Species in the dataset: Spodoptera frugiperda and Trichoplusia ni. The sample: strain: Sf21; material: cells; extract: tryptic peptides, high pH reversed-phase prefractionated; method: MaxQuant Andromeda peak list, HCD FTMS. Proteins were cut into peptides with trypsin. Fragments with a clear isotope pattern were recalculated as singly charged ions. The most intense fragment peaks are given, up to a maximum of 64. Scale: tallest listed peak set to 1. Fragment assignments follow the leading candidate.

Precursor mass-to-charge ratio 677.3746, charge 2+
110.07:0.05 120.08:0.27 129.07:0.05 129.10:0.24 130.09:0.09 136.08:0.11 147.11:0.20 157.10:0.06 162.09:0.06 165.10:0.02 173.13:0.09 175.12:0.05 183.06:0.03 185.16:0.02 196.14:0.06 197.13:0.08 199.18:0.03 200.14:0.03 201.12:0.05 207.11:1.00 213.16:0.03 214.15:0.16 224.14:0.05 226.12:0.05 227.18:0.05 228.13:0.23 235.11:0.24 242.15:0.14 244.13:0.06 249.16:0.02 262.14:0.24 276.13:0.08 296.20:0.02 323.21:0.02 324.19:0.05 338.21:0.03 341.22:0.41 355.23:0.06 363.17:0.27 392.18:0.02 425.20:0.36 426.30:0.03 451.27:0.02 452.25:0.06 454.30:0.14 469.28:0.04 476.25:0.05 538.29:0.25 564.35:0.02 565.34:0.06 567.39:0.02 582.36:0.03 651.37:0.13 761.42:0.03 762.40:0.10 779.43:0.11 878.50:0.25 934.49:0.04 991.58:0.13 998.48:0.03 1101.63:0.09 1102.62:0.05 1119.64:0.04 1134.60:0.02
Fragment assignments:
| m/z | ion |
|---|---|
| 147.11 | y1 |
| 262.14 | y2 |
| 425.20 | y3 |
| 538.29 | y4 |
| 651.37 | y5 |
| 779.43 | y6 |
| 878.50 | y7 |
| 991.58 | y8 |
| 1119.64 | y9 |
| 235.11 | b2 |
| 363.17 | b3 |
| 476.25 | b4 |
| 129.10 | y1-H2O |
| 130.09 | y1-NH3 |
| 244.13 | y2-H2O |
| 761.42 | y6-H2O |
| 762.40 | y6-NH3 |
| 1101.63 | y9-H2O |
| 1102.62 | y9-NH3 |
| 207.11 | a2 |
| 185.16 | IV-CO internal |
| 199.18 | II-CO internal |
| 200.14 | VQ-CO internal |
| 213.16 | IV internal |
| 214.15 | QI-CO internal |
| 227.18 | II internal |
| 228.13 | VQ internal |
| 242.15 | QI internal |
| 276.13 | FQ internal |
| 341.22 | QIV internal |
| 355.23 | QII internal |
| 392.18 | IYD internal |
| 454.30 | IVQI internal |
| 469.28 | QIVQ internal |
| 120.08 | Imm-F |
| 136.08 | Imm-Y |
Proposed sequence: SFQIVQIIYDK
Reliability: high
Chemical formula: C64H100N14O18 | Monoisotopic mass: 1352.7340 Da | Error: +0.5 ppm | Matched intensity: 83% | Cleavages seen: 9 of 10 | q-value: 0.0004 | Observed mass: 1352.735 Da